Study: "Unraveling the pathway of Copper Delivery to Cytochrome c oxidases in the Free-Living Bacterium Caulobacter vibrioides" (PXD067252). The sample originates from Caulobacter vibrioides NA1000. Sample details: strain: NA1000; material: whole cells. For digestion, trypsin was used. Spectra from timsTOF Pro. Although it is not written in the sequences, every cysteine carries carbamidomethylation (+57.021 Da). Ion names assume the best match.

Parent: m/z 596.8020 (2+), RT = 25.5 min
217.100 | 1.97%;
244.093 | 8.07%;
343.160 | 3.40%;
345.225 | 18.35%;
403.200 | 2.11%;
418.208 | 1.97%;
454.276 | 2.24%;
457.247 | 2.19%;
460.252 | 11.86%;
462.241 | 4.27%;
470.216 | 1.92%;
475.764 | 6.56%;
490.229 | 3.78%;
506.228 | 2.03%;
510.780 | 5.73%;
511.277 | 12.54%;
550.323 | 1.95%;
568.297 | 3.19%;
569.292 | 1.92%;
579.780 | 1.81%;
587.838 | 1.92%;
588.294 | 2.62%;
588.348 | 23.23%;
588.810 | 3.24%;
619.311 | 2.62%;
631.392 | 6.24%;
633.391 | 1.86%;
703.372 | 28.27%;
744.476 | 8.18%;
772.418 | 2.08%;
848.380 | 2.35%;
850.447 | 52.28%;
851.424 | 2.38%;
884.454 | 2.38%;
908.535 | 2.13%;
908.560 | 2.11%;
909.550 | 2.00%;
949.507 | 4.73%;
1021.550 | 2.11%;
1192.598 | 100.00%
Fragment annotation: b3 at 244.093, b4 at 343.160, y3 at 345.225, y4 at 460.252, b5 at 490.229, FDKD internal at 506.228, y9^2 at 510.780, y10^2 at 568.297, precursor-NH3^2 at 588.294, y5 at 588.348, y6 at 703.372, b8 at 848.380, y7 at 850.447, y8 at 949.507, precursor at 1192.598
Sequence: GDAVFDKDLGR
Assignment confidence: confident, 99%
PTMs: none
Molecular formula: C51H81N15O18
Theoretical neutral mass: 1191.5884 Da
Explained intensity: 77%
Bonds covered: 8 of 10
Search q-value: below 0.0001
Taxon: Caulobacter vibrioides
Observed mass: 1191.589 Da
Stretches of unproven order: L9-R11